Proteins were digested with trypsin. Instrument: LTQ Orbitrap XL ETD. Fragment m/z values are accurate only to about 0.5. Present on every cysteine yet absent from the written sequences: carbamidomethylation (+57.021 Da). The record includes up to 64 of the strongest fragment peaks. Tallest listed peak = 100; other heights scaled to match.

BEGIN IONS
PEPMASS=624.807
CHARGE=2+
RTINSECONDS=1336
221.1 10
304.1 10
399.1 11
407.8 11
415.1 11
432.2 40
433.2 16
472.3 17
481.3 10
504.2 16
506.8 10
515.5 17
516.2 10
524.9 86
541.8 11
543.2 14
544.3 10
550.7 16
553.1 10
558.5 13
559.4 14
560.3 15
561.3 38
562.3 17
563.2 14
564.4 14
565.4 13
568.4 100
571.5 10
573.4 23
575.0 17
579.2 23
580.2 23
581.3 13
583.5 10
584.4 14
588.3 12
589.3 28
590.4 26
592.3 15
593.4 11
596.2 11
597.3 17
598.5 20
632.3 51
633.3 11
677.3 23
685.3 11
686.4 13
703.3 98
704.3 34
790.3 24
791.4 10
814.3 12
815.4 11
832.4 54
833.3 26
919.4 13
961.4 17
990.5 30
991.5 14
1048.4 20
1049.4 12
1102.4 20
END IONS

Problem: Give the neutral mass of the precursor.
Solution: The m/z less the proton mass (1.00728), all multiplied by 2, is 1247.599 Da.

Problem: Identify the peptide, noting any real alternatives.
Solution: {"LSSEEAAEREK": "99%"}

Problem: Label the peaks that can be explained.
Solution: b4-H2O (399.1) | y3-NH3 (415.1) | y3 (432.2) | y8++ (481.3) | y9++ (524.9) | y4 (561.3) | y4 isotope (562.3) | y10++ (568.4) | a6 (589.3) | y5 (632.3) | y5 isotope (633.3) | y6-H2O (685.3) | y6 (703.3) | y6 isotope (704.3) | y7-H2O (814.3) | y7 (832.4) | y7 isotope (833.3) | y8 (961.4) | y9 (1048.4) | y9 isotope (1049.4) | b10 (1102.4)

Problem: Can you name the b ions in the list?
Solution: b10.

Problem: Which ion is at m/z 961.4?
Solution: The m/z 961.4 peak is y8, meaning the last 8 residues (EEAAEREK), charge 1+.

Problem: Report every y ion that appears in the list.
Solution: y3, y4, y5, y6, y7, y8, y9 and y10.